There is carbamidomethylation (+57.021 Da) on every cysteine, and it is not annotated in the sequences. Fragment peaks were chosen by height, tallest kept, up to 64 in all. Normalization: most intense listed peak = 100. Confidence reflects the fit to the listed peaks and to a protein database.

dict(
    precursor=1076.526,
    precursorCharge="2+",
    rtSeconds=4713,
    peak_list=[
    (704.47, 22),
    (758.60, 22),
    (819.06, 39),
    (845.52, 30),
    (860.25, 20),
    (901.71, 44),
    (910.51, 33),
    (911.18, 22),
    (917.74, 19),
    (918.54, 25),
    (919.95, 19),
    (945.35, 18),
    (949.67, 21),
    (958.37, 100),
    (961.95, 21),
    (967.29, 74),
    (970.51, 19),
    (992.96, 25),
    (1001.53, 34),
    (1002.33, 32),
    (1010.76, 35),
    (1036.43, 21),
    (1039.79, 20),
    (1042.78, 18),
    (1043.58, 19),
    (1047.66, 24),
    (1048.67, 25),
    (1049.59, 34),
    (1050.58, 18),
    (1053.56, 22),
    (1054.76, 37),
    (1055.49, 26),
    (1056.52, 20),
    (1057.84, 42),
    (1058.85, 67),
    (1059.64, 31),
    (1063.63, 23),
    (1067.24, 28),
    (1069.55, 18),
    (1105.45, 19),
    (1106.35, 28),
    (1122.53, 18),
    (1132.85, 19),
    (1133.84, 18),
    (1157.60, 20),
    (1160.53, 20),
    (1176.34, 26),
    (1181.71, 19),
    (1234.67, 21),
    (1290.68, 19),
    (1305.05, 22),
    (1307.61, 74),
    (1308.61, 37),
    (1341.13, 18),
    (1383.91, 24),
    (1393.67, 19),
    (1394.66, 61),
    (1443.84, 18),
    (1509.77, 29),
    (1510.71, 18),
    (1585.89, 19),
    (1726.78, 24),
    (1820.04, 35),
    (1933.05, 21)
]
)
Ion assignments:
- 704.47: y6
- 758.60: b7
- 845.52: b8
- 910.51: b16++
- 918.54: y8
- 919.95: y16++
- 967.29: b17++
- 970.51: y17++
- 1010.76: b18++
- 1047.66: y9
- 1234.67: b11
- 1290.68: y11-NH3
- 1307.61: y11
- 1308.61: y11 isotope
- 1394.66: y12
- 1509.77: y13
- 1510.71: y13 isotope
- 1585.89: b14
- 1820.04: b16
- 1933.05: b17
Shortlist:
#1 VLTLSEDSPYETLHSFISN (near certain)
Mods: none
Calculated mass: 2151.0372 Da
Intensity explained: 35%
Backbone bonds with an ion: 12 of 18
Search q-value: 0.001
Taxon: Mus musculus
Termini: one end was not made by the enzyme
Order not shown by the fragments: V1-L2, L4-E6, P9-Y10, T12-L13, S15-F16

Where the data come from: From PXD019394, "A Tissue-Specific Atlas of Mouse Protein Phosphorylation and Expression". Origin (species): Mus musculus. Recorded for this sample: run type: fraction series; material: brain; extract: whole proteome, in-gel tryptic digest; fraction: 1. The proteins had been digested by trypsin. MS instrument: LTQ Orbitrap | fragmentation: CID. MS2 resolution: low (0.5 m/z tolerance).